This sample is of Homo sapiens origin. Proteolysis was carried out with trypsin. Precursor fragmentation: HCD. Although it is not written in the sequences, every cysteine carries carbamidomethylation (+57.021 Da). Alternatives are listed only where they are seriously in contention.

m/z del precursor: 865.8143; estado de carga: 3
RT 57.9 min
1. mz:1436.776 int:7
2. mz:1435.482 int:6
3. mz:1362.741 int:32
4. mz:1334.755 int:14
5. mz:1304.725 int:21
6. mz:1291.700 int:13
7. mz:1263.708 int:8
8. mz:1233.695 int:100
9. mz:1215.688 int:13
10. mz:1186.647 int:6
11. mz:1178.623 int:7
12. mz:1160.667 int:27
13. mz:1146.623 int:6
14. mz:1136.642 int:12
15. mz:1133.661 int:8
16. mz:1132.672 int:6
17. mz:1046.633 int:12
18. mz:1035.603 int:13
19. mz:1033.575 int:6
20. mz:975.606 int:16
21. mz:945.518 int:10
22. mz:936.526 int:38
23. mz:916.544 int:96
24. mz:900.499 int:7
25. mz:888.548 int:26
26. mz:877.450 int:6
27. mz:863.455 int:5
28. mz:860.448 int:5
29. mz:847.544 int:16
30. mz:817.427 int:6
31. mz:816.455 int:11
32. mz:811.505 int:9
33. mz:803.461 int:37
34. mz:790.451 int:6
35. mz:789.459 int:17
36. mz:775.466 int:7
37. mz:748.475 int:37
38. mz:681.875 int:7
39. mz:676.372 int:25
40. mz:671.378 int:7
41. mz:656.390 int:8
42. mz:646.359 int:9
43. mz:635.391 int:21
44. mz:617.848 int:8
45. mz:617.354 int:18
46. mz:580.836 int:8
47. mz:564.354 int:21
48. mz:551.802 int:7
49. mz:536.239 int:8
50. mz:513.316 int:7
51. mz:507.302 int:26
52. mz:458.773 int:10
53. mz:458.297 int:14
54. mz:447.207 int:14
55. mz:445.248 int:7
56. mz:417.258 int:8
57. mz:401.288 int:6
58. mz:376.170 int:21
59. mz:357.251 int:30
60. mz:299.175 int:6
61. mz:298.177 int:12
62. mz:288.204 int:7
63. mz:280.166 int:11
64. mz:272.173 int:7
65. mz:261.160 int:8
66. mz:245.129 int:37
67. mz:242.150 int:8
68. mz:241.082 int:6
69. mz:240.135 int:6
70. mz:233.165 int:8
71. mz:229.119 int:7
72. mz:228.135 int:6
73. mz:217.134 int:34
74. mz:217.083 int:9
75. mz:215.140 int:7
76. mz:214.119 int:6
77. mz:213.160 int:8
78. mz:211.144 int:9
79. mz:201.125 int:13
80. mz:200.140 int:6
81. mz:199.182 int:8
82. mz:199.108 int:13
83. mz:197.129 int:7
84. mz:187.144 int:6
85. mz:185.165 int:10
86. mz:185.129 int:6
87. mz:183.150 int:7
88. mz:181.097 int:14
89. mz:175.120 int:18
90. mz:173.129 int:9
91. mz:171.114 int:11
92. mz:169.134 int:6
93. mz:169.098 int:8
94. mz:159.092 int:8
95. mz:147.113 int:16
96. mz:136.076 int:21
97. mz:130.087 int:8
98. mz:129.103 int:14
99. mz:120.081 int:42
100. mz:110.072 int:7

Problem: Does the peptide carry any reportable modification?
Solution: No reportable modification.

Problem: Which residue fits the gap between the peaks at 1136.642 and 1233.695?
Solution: The gap equals 97.053 and corresponds to proline (P), which has a residue mass of 97.053.

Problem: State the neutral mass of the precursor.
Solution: 2594.421 Da [(m/z − 1.00728) × 3].

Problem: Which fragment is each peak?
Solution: {"120.081": "immonium F", "129.103": "y1-H2O", "130.087": "y1-NH3", "147.113": "y1", "169.098": "PA internal", "171.114": "PT-CO internal", "173.129": "TV-CO internal", "181.097": "PT-H2O internal", "183.150": "LP-CO internal", "199.108": "PT internal", "201.125": "TV internal", "211.144": "LP internal", "217.134": "PF-CO internal", "233.165": "a2", "240.135": "PAA internal", "245.129": "PF internal", "261.160": "b2", "280.166": "PTV-H2O internal", "298.177": "PTV internal", "357.251": "y3", "376.170": "PFM internal", "417.258": "b3", "445.248": "PTVF internal", "447.207": "PFMA internal", "458.297": "y4", "458.773": "b8++", "507.302": "b9++", "580.836": "b10++", "617.354": "y11++", "646.359": "b11++", "656.390": "b6", "676.372": "y6", "681.875": "b12++", "775.466": "a7", "789.459": "y7", "803.461": "b7", "888.548": "a8", "916.544": "b8", "936.526": "y8", "1035.603": "y9", "1132.672": "a10", "1136.642": "y10", "1160.667": "b10", "1215.688": "y11-H2O", "1233.695": "y11", "1263.708": "a11", "1291.700": "b11", "1304.725": "y12", "1334.755": "a12", "1362.741": "b12"}

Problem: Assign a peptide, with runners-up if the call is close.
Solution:
1. LFRPAAFLPFMAPTVFLSMTPLK [99%]